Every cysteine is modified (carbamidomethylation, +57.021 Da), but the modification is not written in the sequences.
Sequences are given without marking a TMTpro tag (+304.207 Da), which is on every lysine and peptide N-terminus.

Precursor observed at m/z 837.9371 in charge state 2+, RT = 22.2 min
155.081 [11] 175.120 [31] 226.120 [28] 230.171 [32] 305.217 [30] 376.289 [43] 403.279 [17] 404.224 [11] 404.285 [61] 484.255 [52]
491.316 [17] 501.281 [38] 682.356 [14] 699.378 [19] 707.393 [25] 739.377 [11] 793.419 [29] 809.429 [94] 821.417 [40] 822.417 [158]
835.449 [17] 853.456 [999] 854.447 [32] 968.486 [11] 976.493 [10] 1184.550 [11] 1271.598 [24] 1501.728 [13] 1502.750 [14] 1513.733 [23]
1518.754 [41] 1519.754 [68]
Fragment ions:
- y1, 175.120
- y3, 404.224
- y4, 501.281
- y6, 699.378
- y8, 853.456
- y9, 968.486
- y11, 1184.550
- y12, 1271.598
- b1, 404.285
- b2, 491.316
- b4, 707.393
- b5, 822.417
- b7, 976.493
- y4-NH3, 484.255
- y6-NH3, 682.356
- y7-NH3, 739.377
- y8-H2O, 835.449
- a1, 376.289
- int(PG), 155.081
- int(PQ), 226.120
- cleaved tag, 305.217
Top hit: VSSEDPGPTPQTR (confident, 99%)
Calculated mass: 1673.8545 Da
Bond coverage: 8 of 12
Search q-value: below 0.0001
Observed mass: 1673.860 Da
Residues the ladder does not order: S3-E4, P6-G7, P8-T9, Q11-T12

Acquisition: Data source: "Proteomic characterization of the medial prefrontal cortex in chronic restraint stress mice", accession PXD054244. Organism: Mus musculus. Experimental condition: material: medial prefrontal cortex. The protein sample was treated with trypsin for digestion. Note that the instrument was Orbitrap Fusion Lumos.